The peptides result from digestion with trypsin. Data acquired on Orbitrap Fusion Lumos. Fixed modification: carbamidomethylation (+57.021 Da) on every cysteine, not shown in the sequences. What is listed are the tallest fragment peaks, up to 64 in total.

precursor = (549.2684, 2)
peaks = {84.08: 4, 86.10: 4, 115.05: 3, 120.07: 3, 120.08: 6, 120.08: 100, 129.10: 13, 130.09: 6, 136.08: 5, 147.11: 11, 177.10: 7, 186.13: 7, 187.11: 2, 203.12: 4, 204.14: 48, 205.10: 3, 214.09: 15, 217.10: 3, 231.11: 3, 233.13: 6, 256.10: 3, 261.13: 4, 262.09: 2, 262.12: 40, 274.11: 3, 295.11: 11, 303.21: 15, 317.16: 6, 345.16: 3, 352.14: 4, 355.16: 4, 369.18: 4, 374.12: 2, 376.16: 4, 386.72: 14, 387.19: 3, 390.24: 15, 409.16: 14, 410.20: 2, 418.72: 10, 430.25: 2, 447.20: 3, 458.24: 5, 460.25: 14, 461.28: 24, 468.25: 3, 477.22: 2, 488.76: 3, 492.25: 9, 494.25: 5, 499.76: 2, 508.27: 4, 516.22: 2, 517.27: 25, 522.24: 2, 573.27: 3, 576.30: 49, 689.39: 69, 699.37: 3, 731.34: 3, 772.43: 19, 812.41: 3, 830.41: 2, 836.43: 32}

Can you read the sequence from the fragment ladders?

From precursor m/z 549.2684 and charge 2+, the neutral mass comes to 1096.522 Da.

y-ion series, C-terminus onward, starting at 19.018 (water plus a proton):
y1 147.11: +128.09 = K
y2 204.14: +57.03 = G
y3 303.21: +99.07 = V
y4 390.24: +87.03 = S
y5 461.28: +71.04 = A
y6 576.30: +115.02 = D
y7 689.39: +113.09 = L/I
y8 836.43: +147.04 = M(+15.99)
Mass difference, last y ion to MH+: 261.10 = a gap (could be F + N, in either order)

Starting from a proton (1.007), the b series reads from the N-terminus:
b(n) 115.05: +114.04 = tentatively N, or G + G
b(n) 262.12: +147.07 = F
b(n) 409.16: +147.04 = M(+15.99)
b(n) 522.24: +113.08 = L/I

Together the steps give (114.04 Da)FM(ox)LDASVGK, with each open stretch written as its mass. Read L as L or I.

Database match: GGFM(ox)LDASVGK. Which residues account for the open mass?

114.04 Da is GG, whose residues add up to 114.043.
Whole peptide: calculated 1096.522 Da, measured 1096.522.

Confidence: 0.99
Peak assignments:
ion	m/z
immonium K-NH3	84.08
immonium L/I	86.10
b2+	115.05
immonium F	120.08
y1-H2O+	129.10
y1-NH3+	130.09
y1+	147.11
internal GF-CO	177.10
y2-H2O+	186.13
y2-NH3+	187.11
y2+	204.14
internal GF	205.10
internal M(ox)L-CO	233.13
internal DAS-H2O	256.10
internal M(ox)L	261.13
b3+	262.12
internal DAS	274.11
internal FM(ox)	295.11
y3+	303.21
b4-CH4SO+	345.16
internal GFM(ox)	352.14
internal M(ox)LD	376.16
y8-CH4SO++	386.72
internal LDAS	387.19
y4+	390.24
b4+	409.16
y8-NH3++	410.20
y8++	418.72
internal M(ox)LDA	447.20
b5-CH4SO+	458.24
y9-CH4SO++	460.25
y5+	461.28
y9++	492.25
a5+	494.25
parent-CH4SO++	517.27
b5+	522.24
b6-CH4SO+	573.27
y6+	576.30
y7+	689.39
b8-CH4SO+	731.34
y8-CH4SO+	772.43
b9-CH4SO+	830.41
y8+	836.43